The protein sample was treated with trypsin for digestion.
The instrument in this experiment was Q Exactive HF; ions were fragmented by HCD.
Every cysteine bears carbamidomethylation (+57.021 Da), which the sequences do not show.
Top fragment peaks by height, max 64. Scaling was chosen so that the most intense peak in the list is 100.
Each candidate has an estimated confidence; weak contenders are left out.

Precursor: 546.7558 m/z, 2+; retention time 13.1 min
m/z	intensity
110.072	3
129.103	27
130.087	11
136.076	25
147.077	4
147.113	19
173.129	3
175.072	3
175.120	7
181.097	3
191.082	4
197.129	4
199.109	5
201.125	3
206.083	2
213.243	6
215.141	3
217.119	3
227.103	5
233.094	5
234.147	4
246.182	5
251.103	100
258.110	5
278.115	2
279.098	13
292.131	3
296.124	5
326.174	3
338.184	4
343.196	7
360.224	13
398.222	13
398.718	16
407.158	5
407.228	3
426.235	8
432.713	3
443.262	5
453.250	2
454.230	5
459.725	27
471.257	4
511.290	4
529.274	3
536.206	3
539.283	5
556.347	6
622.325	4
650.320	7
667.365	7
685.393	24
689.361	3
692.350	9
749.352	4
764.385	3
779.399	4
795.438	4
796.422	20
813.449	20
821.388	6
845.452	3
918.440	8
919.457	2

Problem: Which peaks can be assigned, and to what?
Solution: 129.103 y1-H2O, 130.087 y1-NH3, 147.077 a2, 147.113 y1, 175.072 b2, 217.119 y2-NH3, 234.147 y2, 459.725 y8^2, 692.350 y6, 821.388 y7, 918.440 y8

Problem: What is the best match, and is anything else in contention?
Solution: {"SSPESEIESK": "near certain, 99%"}

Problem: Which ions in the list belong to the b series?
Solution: b2.

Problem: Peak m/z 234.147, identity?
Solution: m/z 234.147, ion y2, the last 2 residues (SK), charge 1+.

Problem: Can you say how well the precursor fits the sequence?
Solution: Error in ppm: -1.1 (calculated m/z 546.7564).

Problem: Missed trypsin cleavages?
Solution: Count: 0.